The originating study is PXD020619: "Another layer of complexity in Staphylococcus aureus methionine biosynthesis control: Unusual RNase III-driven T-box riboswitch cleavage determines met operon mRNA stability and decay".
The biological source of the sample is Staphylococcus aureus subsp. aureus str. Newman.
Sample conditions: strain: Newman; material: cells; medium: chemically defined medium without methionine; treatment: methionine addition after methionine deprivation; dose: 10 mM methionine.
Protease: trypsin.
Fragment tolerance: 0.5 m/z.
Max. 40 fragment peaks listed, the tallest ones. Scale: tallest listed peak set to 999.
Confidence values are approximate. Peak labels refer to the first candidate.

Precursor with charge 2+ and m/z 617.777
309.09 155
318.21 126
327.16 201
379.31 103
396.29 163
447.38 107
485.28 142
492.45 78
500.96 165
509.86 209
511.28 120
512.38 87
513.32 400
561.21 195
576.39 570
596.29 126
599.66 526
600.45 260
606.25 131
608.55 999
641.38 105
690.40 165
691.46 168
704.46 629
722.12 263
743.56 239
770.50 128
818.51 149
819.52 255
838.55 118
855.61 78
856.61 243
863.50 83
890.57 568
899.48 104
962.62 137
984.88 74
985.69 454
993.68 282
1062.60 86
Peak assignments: 318.21 (y2), 327.16 (b3-H2O), 447.38 (y3), 509.86 (y7^2+), 513.32 (b4-H2O), 576.39 (y4), 608.55 (prec-H2O^2+), 641.38 (b5-H2O), 704.46 (y5), 770.50 (b6-H2O), 890.57 (y6), 899.48 (b7-H2O), 1062.60 (b8-H2O)
Sequence: ESQWQEEYK(+8.01)
Assignment confidence: confident, 99%
Modifications: a heavy SILAC label on K9
Explained intensity: 46%
Bond coverage: 6 of 8
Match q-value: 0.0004
Protein: Uncharacterized protein (NWMN_2348, A0A0H3KAA6)
Location: 17-25
Species: Staphylococcus aureus
Precursor neutral mass: 1233.539 Da